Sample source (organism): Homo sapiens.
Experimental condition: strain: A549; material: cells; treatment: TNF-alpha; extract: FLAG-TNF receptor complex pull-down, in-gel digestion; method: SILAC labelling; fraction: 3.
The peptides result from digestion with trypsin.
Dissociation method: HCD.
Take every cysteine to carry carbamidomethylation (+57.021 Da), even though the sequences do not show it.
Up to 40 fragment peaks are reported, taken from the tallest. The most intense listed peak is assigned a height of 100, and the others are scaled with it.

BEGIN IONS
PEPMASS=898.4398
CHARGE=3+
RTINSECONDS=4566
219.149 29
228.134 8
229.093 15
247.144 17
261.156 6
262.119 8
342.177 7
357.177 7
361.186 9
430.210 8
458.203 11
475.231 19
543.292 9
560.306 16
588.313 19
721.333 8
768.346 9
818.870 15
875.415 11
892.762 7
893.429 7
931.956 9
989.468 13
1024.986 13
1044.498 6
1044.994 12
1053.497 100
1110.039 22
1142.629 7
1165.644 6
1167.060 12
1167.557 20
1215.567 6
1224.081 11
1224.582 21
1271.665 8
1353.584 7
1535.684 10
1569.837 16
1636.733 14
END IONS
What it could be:
1. VFNNIGADLLTGSESENKEDGLQ(+0.98)NK (85%)
2. VFNNIGADLLTGSESENKEDGLQN(+0.98)K (10%)
Calculated monoisotopic mass: 2692.2828 Da
Mass error: +5.5 ppm
Cleavages seen: 12 of 24
Source protein: SCY1-like protein 2 (SCYL2, Q6P3W7)
Position in protein: 648-672
Neutral mass: 2692.298 Da
Order not fixed by the main ion series: V1-F2, G12-D20, G21-Q23, N24-K25
Annotation (best match): 219.149 is a2 | 228.134 is int. NI | 229.093 is int. NN | 247.144 is b2 | 261.156 is y2 | 262.119 is int. FN | 342.177 is int. NNI | 357.177 is int. LQ(+0.98)N | 361.186 is b3 | 458.203 is b4-NH3 | 475.231 is b4 | 560.306 is y5 | 588.313 is b5 | 768.346 is y14++ | 818.870 is y15++ | 875.415 is y16++ | 892.762 is precursor-NH3+++ | 931.956 is y17++ | 989.468 is y18++ | 1024.986 is y19++ | 1044.498 is y20-H2O++ | 1044.994 is y20-H2O++ iso1 | 1053.497 is y20++ | 1110.039 is y21++ | 1167.060 is y22++ | 1167.557 is y22++ iso1 | 1215.567 is y23-NH3++ | 1224.081 is y23++ | 1224.582 is y23++ iso1 | 1535.684 is y14 | 1636.733 is y15